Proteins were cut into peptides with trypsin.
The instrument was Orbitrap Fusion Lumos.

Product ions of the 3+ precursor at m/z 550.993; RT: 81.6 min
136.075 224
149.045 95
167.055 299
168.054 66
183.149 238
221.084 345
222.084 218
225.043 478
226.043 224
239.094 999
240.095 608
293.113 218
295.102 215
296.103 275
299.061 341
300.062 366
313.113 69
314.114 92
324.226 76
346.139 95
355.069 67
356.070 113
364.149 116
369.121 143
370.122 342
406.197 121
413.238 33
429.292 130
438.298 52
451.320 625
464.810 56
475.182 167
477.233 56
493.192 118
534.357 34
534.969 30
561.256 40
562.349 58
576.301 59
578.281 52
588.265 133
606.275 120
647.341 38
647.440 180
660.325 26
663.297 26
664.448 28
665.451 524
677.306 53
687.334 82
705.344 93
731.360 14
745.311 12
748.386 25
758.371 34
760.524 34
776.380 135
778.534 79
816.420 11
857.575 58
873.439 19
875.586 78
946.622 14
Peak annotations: y1 +K[TMTpro] 451.320 | y3 +LT 665.451 | y4 +I 778.534 | y5 +P 875.586 | y5^2+ 438.298 | y6 +A 946.622 | b3 +EAY 364.149 | b4 +E 493.192 | b5 +L 606.275 | b6 +V 705.344 | b7 +A 776.380 | b8 +P 873.439 | y2-18 534.357 | y3-18 647.440 | y3-18^2+ 324.226 | y4-18 760.524 | y5-18 857.575 | y5-18^2+ 429.292 | y6-18^2+ 464.810 | b3-18 346.139 | b4-18 475.182 | b5-18 588.265 | b6-18 687.334 | b7-18 758.371 | a5 578.281 | a7 748.386 | int. YEL 406.197 | int. ELVA 413.238 | int. AYEL 477.233 | imm Y 136.075
Rank 1: EAYELVAPILTK[TMTpro]
How sure: 98%
Modified residues: a TMTpro tag on K12 | Molecular formula: C71[13C]7H128N14[15N]2O22 | Calculated monoisotopic mass: 1649.9565 Da | Explained intensity: 36% | Bond coverage: 8 of 11 | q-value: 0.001 | Observed mass: 1649.957 Da